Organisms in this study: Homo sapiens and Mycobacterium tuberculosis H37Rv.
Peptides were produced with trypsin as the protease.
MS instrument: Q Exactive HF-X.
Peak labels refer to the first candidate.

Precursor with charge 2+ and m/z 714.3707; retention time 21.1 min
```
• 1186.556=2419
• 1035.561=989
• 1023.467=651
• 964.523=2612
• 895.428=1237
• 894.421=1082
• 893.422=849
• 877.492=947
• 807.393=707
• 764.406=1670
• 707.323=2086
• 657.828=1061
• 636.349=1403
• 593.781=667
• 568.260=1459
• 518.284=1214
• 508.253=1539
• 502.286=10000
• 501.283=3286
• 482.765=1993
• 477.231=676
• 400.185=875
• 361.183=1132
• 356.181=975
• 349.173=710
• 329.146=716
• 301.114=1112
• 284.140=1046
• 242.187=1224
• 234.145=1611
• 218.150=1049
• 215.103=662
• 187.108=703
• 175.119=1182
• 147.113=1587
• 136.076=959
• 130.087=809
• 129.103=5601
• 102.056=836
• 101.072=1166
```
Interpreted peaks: y1 +R at 175.12, y3 +GE at 361.18, y4 +F at 508.25, y5 +K at 636.35, y6 +Q at 764.41, y7 +L at 877.49, y8 +S at 964.52, y8²⁺ at 482.77, y9 +A at 1035.56, y9²⁺ at 518.28, y10 +C(+47.98) at 1186.56, y10²⁺ at 593.78, y11²⁺ +K at 657.83, b2 +LK at 242.19, immonium Q at 101.07, immonium E at 102.06
Proposed peptides:
1) LKC(+47.98)ASLQKFGER, 90%
Formula: C60H102N18O20S | Cleavages seen: 10 of 11 | From protein: Albumin (ALB, P02768) | Location: 222-233 | Measured neutral mass: 1426.727 Da | Order not fixed by the main ion series: G10-E11